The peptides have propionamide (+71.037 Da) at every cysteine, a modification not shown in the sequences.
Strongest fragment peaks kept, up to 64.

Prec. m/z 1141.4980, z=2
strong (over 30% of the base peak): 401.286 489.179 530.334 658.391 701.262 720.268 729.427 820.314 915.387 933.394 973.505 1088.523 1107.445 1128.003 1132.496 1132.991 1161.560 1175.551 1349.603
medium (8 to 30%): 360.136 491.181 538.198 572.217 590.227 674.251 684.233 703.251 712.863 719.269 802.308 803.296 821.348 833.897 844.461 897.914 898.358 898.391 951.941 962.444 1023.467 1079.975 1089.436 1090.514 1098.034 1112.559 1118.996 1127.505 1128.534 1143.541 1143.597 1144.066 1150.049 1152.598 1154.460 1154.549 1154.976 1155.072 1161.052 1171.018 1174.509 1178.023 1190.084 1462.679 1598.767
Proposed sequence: NNMETETLCSDEDAQELLR
Reliability: 99%
Elemental formula: C90H148N26O39S2 | Monoisotopic mass: 2280.9838 Da | Share of listed intensity explained: 59% | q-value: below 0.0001 | From protein: Rap guanine nucleotide exchange factor 2 (RAPGEF2, Q9Y4G8) | Residues: 689-707
Fragment assignments: b3 = 360.136, y3 = 401.286, b4 = 489.179, internal METE = 491.181, y4 = 530.334, b5-H2O = 572.217, b5 = 590.227, y5 = 658.391, b6-H2O = 701.262, b6 = 719.269, y6 = 729.427, b7-H2O = 802.308, b7-NH3 = 803.296, b7 = 820.314, y7 = 844.461, b8-H2O = 915.387, b8 = 933.394, y8 = 973.505, y9 = 1088.523, b9-H2O = 1089.436, b9 = 1107.445, prec-H2O++ = 1132.496, prec-NH3++ = 1132.991, y10 = 1175.551, y11 = 1349.603, y12 = 1462.679

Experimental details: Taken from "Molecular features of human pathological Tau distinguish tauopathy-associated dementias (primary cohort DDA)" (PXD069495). Sample source (organism): Homo sapiens. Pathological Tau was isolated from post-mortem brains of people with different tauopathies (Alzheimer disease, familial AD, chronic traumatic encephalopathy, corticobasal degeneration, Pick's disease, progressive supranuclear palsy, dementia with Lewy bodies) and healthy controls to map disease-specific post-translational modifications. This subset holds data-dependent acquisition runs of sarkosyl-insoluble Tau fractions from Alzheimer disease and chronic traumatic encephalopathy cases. The sample was digested using trypsin. The instrument was timsTOF Pro.